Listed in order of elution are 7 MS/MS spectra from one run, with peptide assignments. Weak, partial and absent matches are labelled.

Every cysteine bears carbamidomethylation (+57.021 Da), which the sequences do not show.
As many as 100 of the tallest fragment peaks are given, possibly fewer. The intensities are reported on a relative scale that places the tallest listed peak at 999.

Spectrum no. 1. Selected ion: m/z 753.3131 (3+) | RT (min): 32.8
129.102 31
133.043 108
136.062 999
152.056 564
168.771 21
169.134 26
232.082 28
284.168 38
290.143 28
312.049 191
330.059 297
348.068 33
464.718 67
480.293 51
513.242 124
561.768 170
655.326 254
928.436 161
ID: SGCSGPVDSECPPPPSS[+79.9663]PVHK
Match confidence: fair
Could also be: SGCSGPVDSECPPPPS[+79.9663]SPVHK - speculative
Same sequence; the site is what is uncertain.
What each peak is, taking the likeliest candidate:
y1-H2O 129.102
imm(C(cam)) 133.043
y2 284.168
y8²⁺ 464.718
y4 480.293
y9²⁺ 513.242
y10²⁺ 561.768
y8 928.436

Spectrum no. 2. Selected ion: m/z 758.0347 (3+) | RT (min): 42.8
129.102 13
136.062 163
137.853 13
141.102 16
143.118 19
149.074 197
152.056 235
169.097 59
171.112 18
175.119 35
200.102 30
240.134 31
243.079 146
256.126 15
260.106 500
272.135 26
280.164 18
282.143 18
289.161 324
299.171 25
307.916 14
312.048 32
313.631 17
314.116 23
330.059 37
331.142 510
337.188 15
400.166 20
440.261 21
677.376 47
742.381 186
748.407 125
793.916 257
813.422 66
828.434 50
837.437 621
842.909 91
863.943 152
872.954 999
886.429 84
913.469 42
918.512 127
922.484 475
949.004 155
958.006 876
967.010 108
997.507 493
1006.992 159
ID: MQAVASPVRPAS[+79.9663]PSAPLQDNR
Match confidence: firm
Could also be: n/a
Molecular formula: C92H155N30O33PS | Share of listed intensity explained: 79% | Cleavages seen: 9 of 20 | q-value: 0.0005
What each peak is:
int. PA-CO 141.102
int. AV-CO 143.118
int. PA 169.097
int. AV 171.112
y1 175.119
int. QA 200.102
b2-NH3 243.079
int. ASP 256.126
b2 260.106
y2-NH3 272.135
y2 289.161
int. QAV 299.171
b3-NH3 314.116
b3 331.142
int. SPVR 440.261
y6 742.381
y15-H3PO4²⁺ 793.916
y7 813.422
y16-H3PO4²⁺ 837.437
y15²⁺ 842.909
y17-H3PO4²⁺ 872.954
y16²⁺ 886.429
b9-H2O 922.484
y19-H3PO4²⁺ 958.006
y9 997.507
y19²⁺ 1006.992

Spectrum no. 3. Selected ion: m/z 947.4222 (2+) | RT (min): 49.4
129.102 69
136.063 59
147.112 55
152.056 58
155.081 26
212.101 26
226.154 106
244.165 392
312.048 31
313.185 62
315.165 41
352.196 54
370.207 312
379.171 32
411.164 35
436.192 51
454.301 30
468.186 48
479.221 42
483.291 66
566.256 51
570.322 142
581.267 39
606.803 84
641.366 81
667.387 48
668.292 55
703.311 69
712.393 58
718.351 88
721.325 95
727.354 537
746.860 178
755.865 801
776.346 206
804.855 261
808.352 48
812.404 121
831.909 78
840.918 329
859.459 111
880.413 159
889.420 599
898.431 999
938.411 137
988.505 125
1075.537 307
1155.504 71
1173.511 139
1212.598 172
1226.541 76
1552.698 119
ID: N[+0.9840]GIGPGSHSEFAASIGS[+79.9663]PK
Match confidence: good
Could also be: n/a
Molecular formula: C78H121N22O31P | Share of listed intensity explained: 82% | Cleavages seen: 12 of 18
What each peak is:
y1-H2O 129.102
y1 147.112
int. GP 155.081
int. GPG 212.101
y2-H2O 226.154
y2 244.165
y3-H3PO4 313.185
y4-H3PO4 370.207
int. PGSH 379.171
y3 411.164
y4 468.186
y9²⁺ 479.221
y5-H3PO4 483.291
b7-H2O 566.256
y6-H3PO4 570.322
y5 581.267
y12-H3PO4²⁺ 606.803
y7-H3PO4 641.366
y6 668.292
b8-H2O 703.311
y8-H3PO4 712.393
b8 721.325
y15-H3PO4²⁺ 727.354
y16-H3PO4²⁺ 755.865
y15²⁺ 776.346
y16²⁺ 804.855
b9 808.352
y17-H3PO4²⁺ 812.404
y18-H3PO4²⁺ 840.918
y9-H3PO4 859.459
parent-H3PO4²⁺ 898.431
parent-H2O²⁺ 938.411
y10-H3PO4 988.505
y11-H3PO4 1075.537
b12 1155.504
y11 1173.511
y12-H3PO4 1212.598
b13 1226.541
b17-H3PO4 1552.698

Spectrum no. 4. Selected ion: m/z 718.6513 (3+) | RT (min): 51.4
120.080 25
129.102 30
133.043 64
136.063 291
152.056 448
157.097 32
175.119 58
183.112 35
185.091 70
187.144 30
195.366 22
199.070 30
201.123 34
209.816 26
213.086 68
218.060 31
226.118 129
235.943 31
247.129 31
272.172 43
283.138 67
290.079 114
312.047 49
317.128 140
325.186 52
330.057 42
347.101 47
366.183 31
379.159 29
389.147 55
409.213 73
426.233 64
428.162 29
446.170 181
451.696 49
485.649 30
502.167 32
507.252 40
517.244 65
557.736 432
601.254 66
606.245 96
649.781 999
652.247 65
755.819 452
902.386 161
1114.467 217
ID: VGCEVVPDPSPDHLY[+79.9663]SFR
Match confidence: firm
Could also be: n/a
Molecular formula: C92H137N24O32PS | Share of listed intensity explained: 66% | Cleavages seen: 11 of 17 | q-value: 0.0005
What each peak is:
imm(F) 120.080
a2 129.102
imm(C(cam)) 133.043
b2 157.097
y1 175.119
int. PS 185.091
int. PD 213.086
int. GC 218.060
int. CE 290.079
b3 317.128
int. GCE 347.101
int. CEV 389.147
y3 409.213
b4-H2O 428.162
b4 446.170
y6²⁺ 451.696
y8²⁺ 557.736
y9²⁺ 601.254
y10²⁺ 649.781
y4 652.247
y12²⁺ 755.819
y6 902.386
y8 1114.467

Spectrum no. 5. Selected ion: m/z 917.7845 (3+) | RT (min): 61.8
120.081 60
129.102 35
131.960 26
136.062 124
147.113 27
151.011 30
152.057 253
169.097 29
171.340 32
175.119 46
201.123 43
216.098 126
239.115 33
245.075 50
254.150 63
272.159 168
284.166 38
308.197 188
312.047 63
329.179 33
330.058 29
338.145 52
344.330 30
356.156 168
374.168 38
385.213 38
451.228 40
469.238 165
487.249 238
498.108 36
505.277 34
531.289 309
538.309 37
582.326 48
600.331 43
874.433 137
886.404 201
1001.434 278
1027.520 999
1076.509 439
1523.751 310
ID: ISQSALPPLPGS[+79.9663]PAIQIN[+0.9840]GEWETHK
Match confidence: good
Could also be: n/a
Molecular formula: C120H188N31O41P | Share of listed intensity explained: 70% | Cleavages seen: 10 of 24
What each peak is:
y1-H2O 129.102
y1 147.113
int. PA 169.097
b2 201.123
int. SQ 216.098
int. TH 239.115
int. SAL-H2O 254.150
int. SAL 272.159
y2 284.166
int. LPP 308.197
b3 329.179
int. SQSA 374.168
y3 385.213
b5-H2O 469.238
b5 487.249
b6-H2O 582.326
b6 600.331
y7 886.404
y8 1001.434
y19-H3PO4²⁺ 1027.520
y19²⁺ 1076.509
y13 1523.751

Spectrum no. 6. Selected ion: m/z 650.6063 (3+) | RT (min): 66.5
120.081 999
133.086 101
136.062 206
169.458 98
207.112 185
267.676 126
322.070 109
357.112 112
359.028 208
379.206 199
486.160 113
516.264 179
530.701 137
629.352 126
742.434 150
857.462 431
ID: FS[+79.9663]GSDEDFQDLLHFGR
Match confidence: tentative
Could also be: FSGS[+79.9663]DEDFQDLLHFGR - tentative
Same sequence; the site is what is uncertain.
What each peak is, taking the likeliest candidate:
imm(F) 120.081
y3 379.206
y4 516.264
y5 629.352
y6 742.434
y7 857.462

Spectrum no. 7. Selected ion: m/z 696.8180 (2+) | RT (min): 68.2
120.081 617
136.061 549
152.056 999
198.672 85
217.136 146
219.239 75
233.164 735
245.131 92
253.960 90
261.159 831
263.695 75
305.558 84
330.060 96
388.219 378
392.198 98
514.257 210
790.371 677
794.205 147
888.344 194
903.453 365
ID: FLMLFEGS[+79.9663]PSGK
Match confidence: good
Could also be: n/a
Molecular formula: C61H94N13O20PS | Share of listed intensity explained: 66% | Cleavages seen: 4 of 11 | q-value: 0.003
What each peak is:
imm(F) 120.081
int. LM-CO 217.136
a2 233.164
int. LM 245.131
b2 261.159
y4 388.219
b3 392.198
y6-H3PO4 514.257
y8-H3PO4 790.371
y8 888.344
y9-H3PO4 903.453

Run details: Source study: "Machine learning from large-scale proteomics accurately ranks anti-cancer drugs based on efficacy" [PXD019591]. The biological material was derived from Homo sapiens. Digestion of the proteins employed trypsin. Acquired on Q Exactive Plus.